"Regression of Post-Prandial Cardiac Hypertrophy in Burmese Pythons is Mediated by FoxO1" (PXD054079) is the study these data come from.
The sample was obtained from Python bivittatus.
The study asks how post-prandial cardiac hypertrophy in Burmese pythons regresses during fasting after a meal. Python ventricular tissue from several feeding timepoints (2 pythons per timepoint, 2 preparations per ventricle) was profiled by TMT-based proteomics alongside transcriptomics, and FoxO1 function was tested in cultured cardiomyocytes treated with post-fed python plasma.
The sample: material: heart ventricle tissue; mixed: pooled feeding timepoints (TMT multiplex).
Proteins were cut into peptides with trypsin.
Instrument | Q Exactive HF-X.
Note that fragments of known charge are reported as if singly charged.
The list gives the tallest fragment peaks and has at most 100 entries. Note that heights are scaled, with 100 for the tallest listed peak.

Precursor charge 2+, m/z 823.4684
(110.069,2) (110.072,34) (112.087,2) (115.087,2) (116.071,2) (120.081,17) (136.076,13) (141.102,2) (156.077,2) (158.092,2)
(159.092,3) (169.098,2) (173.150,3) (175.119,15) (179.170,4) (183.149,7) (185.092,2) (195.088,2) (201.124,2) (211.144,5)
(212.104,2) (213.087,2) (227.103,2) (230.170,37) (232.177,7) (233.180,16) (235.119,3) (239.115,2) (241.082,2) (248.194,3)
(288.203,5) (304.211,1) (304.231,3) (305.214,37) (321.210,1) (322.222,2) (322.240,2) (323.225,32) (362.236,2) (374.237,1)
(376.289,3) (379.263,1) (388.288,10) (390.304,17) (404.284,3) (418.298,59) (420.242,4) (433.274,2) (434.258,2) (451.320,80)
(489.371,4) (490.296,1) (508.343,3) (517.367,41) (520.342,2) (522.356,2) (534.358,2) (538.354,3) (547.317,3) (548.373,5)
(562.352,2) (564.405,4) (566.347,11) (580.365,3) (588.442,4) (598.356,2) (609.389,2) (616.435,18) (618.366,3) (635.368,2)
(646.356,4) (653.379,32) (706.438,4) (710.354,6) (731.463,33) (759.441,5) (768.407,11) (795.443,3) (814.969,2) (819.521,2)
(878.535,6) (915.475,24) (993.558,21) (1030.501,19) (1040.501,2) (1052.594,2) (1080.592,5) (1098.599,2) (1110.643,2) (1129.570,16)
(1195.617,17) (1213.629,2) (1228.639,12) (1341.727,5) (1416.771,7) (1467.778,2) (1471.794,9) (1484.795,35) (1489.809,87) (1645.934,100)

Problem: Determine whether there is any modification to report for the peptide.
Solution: Yes, report a TMTpro tag on the N-terminus and a TMTpro tag on K9.

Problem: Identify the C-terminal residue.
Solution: Lysine [K].

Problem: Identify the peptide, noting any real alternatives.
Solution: (tmtpro)-LVVDFDSDK(tmtpro)
Reliability: confident, 99%
Alternatives: n/a

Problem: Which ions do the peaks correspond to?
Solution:
immonium F: 120.081
intact tag: 305.214
a1: 390.304
b1: 418.298
y1: 451.320
a2: 489.371
b2: 517.367
y2: 566.347
a3: 588.442
b3: 616.435
y3-H2O: 635.368
y3: 653.379
b4: 731.463
y4: 768.407
b5: 878.535
y5: 915.475
b6: 993.558
y6: 1030.501
a7: 1052.594
b7: 1080.592
y7: 1129.570
b8: 1195.617
y8: 1228.639
prec: 1645.934

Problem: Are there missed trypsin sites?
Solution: None.

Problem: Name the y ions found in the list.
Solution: y1, y2, y3, y4, y5, y6, y7 and y8.